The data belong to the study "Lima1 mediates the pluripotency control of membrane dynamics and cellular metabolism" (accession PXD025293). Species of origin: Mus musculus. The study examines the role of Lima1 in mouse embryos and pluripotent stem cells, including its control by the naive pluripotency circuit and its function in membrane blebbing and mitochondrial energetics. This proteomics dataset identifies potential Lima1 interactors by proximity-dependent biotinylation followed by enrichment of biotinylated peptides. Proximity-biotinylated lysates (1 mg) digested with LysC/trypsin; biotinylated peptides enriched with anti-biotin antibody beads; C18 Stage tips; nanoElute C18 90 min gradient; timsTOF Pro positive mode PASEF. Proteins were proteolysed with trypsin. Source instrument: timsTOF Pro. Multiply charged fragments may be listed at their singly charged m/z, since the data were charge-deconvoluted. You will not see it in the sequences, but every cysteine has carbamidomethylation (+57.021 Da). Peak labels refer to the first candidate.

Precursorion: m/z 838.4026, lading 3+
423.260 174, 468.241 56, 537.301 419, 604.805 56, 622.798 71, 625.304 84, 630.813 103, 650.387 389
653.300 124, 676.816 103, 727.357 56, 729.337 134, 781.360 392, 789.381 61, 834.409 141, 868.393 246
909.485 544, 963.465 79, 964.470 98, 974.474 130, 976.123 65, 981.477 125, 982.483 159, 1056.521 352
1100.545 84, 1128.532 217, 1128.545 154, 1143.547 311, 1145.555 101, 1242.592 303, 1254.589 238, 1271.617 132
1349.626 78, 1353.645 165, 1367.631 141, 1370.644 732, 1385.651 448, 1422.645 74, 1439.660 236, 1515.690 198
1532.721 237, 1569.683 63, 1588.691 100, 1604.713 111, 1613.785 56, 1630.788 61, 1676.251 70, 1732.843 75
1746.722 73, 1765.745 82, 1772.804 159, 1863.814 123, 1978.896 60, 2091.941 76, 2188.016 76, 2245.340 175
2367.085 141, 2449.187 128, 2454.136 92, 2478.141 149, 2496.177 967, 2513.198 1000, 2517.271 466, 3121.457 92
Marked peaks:
y3 +YIK: 423.260
y4 +N: 537.301
y5 +L: 650.387
y7 +CV: 909.485
y8 +M[Oxidation]: 1056.521
y9 +S: 1143.547
y10 +Q: 1271.617
y11 +N: 1385.651
y12 +F: 1532.721
y14 +SL: 1732.843
b5: 653.300
b6 +Q: 781.360
b7 +S: 868.393
b8 +L: 981.477
b9 +F: 1128.545
b10 +N: 1242.592
b11 +Q: 1370.644
b12^2 +S: 729.337
b13 +M[Oxidation]: 1604.713
b15 +CV: 1863.814
b19: 2367.085
y10-17: 1254.589
y11-18: 1367.631
y12-17: 1515.690
b8-18: 963.465
b11-18^2: 676.816
b12-18: 1439.660
b14-18: 1746.722
a5: 625.304
a9: 1100.545
precursor: 2513.198
Proposed sequence: DWTHLQSLFNQSM[Oxidation]CVLNYIK - 0.99
Modifications: oxidation on M13
Elemental formula: C112H169N29O33S2
Monoisotopic mass: 2512.1879 Da
Source protein: WD repeat domain 36 (Wdr36, Q3TAQ9)
Stretches of unproven order: D1-L5, C14-V15, Y18-I19